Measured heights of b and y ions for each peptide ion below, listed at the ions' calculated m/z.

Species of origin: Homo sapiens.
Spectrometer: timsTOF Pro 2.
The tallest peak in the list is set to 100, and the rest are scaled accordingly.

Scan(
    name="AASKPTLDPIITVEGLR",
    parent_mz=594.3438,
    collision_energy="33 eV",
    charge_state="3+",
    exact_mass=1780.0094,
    x=[674.383, 784.420, 881.473, 474.267, 787.467, 441.240, 573.336, 345.224, 392.714, 358.208, 994.557, 556.309, 669.393, 997.604, 1208.688, 900.551, 499.306],
    I=[100, 98, 58, 50, 48, 42, 39, 34, 29, 26, 23, 21, 18, 17, 13, 12, 10],
    assignment=["y6", "b8", "b9", "y4", "y7", "b9++", "y5", "y3", "b8++", "b4", "b10", "b6", "b7", "y9", "b12", "y8", "y9++"]
)

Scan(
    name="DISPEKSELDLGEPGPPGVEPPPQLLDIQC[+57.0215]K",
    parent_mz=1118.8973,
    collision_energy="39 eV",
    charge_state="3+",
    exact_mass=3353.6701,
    x=[654.853, 757.373, 1233.605, 894.472, 971.509, 1064.541, 1023.997, 889.481, 1284.632, 663.313, 1036.030, 999.499, 1413.674, 959.476, 719.374, 548.286, 435.202, 1308.698, 1227.610, 1211.645, 1437.741],
    I=[100, 77, 71, 64, 64, 60, 60, 59, 57, 56, 54, 52, 52, 48, 43, 41, 37, 30, 28, 23, 5],
    assignment=["y11++", "b7", "b24++", "y16++", "y18++", "y20++", "b20++", "y7", "b12", "y5", "y19++", "b9", "b13", "b19++", "y12++", "y4", "y3", "y11", "b11", "y10", "y12"]
)

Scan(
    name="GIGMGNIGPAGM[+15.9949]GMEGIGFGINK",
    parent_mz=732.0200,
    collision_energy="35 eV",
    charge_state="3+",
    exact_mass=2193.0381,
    x=[805.457, 635.351, 918.443, 934.499, 643.323, 533.273, 578.330, 1012.474, 776.368, 530.239, 832.910, 925.456, 797.397, 748.435, 1072.491, 868.435, 1065.540, 700.345, 699.331],
    I=[100, 85, 80, 72, 71, 67, 64, 63, 60, 60, 53, 50, 50, 43, 41, 41, 40, 34, 34],
    assignment=["y8", "y6", "y19++", "y9", "b7", "y10++", "y5", "y21++", "y16++", "b6", "y17++", "b11", "b9", "y7", "b12", "b10", "y10", "b8", "y14++"]
)

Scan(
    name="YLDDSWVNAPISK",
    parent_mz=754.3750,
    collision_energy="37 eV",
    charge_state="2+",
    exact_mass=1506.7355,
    x=[444.282, 277.155, 515.319, 507.209, 629.362, 728.430, 914.509, 594.241, 1344.679, 392.182, 1064.468, 1001.541, 1116.568, 780.320, 1231.595, 993.431],
    I=[100, 87, 84, 63, 57, 56, 54, 50, 45, 42, 40, 38, 37, 30, 29, 27],
    assignment=["y4", "b2", "y5", "b4", "y6", "y7", "y8", "b5", "y12", "b3", "b9", "y9", "y10", "b6", "y11", "b8"]
)

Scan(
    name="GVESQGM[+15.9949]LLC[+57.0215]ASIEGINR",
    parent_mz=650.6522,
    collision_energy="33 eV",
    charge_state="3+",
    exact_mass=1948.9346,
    x=[459.267, 510.251, 701.394, 588.310, 1091.486, 705.287, 788.426, 859.463, 931.455, 501.230, 402.246, 1132.578],
    I=[100, 95, 80, 72, 71, 71, 60, 60, 53, 53, 41, 35],
    assignment=["y4", "y9++", "y6", "y5", "b10", "b7", "y7", "y8", "b9", "b5", "y3", "y10"]
)

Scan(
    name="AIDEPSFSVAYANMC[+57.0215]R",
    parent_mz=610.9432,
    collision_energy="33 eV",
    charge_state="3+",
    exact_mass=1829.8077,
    x=[651.270, 300.155, 580.233, 653.289, 760.351, 847.383, 613.283, 526.251, 946.452, 466.190, 1017.489, 814.333, 1071.471, 984.439, 335.150, 885.371, 429.198],
    I=[100, 95, 67, 43, 42, 42, 41, 38, 36, 33, 33, 32, 30, 25, 25, 22, 18],
    assignment=["y5", "b3", "y4", "y11++", "b7", "b8", "b6", "b5", "b9", "y3", "b10", "y6", "y9", "y8", "y2", "y7", "b4"]
)

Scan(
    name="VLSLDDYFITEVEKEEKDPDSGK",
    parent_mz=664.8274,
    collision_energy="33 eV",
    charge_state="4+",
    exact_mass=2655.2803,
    x=[291.166, 643.330, 680.833, 925.955, 618.273, 745.354, 795.878, 503.246, 746.368, 806.393, 875.411, 852.420, 953.461, 1122.513, 1004.453, 1007.486, 1489.702],
    I=[100, 47, 44, 42, 40, 38, 37, 36, 33, 32, 30, 30, 27, 23, 20, 20, 20],
    assignment=["y3", "b6", "y12++", "y16++", "y6", "y13++", "y14++", "y5", "y7", "b7", "y8", "y15++", "b8", "y19++", "y9", "y17++", "y13"]
)

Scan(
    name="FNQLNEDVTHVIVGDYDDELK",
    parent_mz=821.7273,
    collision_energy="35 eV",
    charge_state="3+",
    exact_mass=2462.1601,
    x=[1037.502, 390.177, 980.960, 649.312, 783.899, 262.119, 599.778, 782.357, 705.854, 1159.035, 527.240, 861.374, 755.388, 752.370, 897.384, 954.405, 841.413, 1037.971, 503.261, 1053.474, 504.266, 859.418, 701.846, 1166.558, 1265.626, 1101.532],
    I=[100, 95, 72, 71, 71, 66, 62, 56, 56, 53, 52, 52, 49, 46, 37, 37, 34, 31, 29, 29, 28, 28, 19, 17, 13, 4],
    assignment=["y18++", "b3", "y17++", "b11++", "b14++", "b2", "b10++", "y6", "b12++", "b20++", "y9++", "b7", "b13++", "y13++", "y7", "y8", "b15++", "b18++", "b4", "y9", "y4", "y15++", "y12++", "y10", "y11", "y19++"]
)

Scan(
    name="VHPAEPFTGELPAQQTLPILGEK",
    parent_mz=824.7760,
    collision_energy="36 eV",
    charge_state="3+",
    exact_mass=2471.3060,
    x=[647.872, 534.267, 656.398, 533.254, 589.796, 1118.597, 769.482, 1178.584, 563.827, 499.798, 638.322, 908.965, 1294.737, 852.423, 599.346, 778.388, 704.414, 446.261, 998.588, 1014.033, 333.177, 737.870, 673.841, 1065.500, 801.899, 870.529, 559.345, 1474.733, 879.436, 1197.684, 389.698, 936.457, 1407.821, 1126.647, 1346.674, 237.135, 1070.575],
    I=[100, 60, 59, 42, 41, 33, 32, 31, 27, 24, 22, 22, 21, 21, 20, 20, 19, 16, 15, 15, 15, 15, 14, 14, 14, 14, 13, 13, 12, 12, 11, 11, 10, 9, 8, 7, 3],
    assignment=["y12++", "b5", "y6", "b10++", "b11++", "y21++", "y7", "b11", "y10++", "y9++", "b12++", "b17++", "y12", "b16++", "y11++", "b7", "y13++", "y4", "y9", "b19++", "y3", "b14++", "b13++", "b10", "b15++", "y8", "y5", "b14", "b8", "y11", "b7++", "b9", "y13", "y10", "b13", "b2", "b20++"]
)

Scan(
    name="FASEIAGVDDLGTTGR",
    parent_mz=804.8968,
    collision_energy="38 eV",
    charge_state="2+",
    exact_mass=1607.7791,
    x=[1061.522, 219.113, 834.395, 491.257, 548.271, 990.485, 775.398, 435.187, 306.145, 1276.606, 1118.536, 619.309, 676.330, 719.368, 604.341, 890.425, 1174.606, 1005.452, 933.464],
    I=[100, 82, 80, 75, 71, 71, 70, 69, 65, 54, 49, 42, 41, 40, 35, 35, 35, 31, 27],
    assignment=["y11", "b2", "y8", "y5", "b5", "y10", "b8", "b4", "b3", "b13", "b11", "b6", "b7", "y7", "y6", "b9", "y12", "b10", "y9"]
)

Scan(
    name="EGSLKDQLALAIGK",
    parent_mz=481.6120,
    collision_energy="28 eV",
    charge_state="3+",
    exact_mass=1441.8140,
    x=[317.218, 628.882, 657.393, 685.461, 572.377, 388.255, 928.546, 501.340, 758.368],
    I=[100, 94, 91, 88, 74, 59, 47, 46, 41],
    assignment=["y3", "y12++", "y13++", "y7", "y6", "y4", "y9", "y5", "b7"]
)

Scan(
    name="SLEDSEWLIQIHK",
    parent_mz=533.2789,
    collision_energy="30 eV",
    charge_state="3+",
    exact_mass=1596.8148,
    x=[937.562, 699.357, 397.256, 661.268, 638.398],
    I=[100, 97, 92, 89, 71],
    assignment=["y7", "y11++", "y3", "b6", "y5"]
)

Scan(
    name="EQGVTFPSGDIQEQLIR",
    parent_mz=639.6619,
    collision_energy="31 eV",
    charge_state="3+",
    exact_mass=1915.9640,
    x=[536.293, 401.287, 752.394, 628.336, 786.447, 658.388, 662.314, 701.870, 1014.558, 1018.448],
    I=[100, 91, 79, 72, 72, 71, 55, 54, 43, 34],
    assignment=["y9++", "y3", "y13++", "y11++", "y6", "y5", "b6", "y12++", "y8", "b10"]
)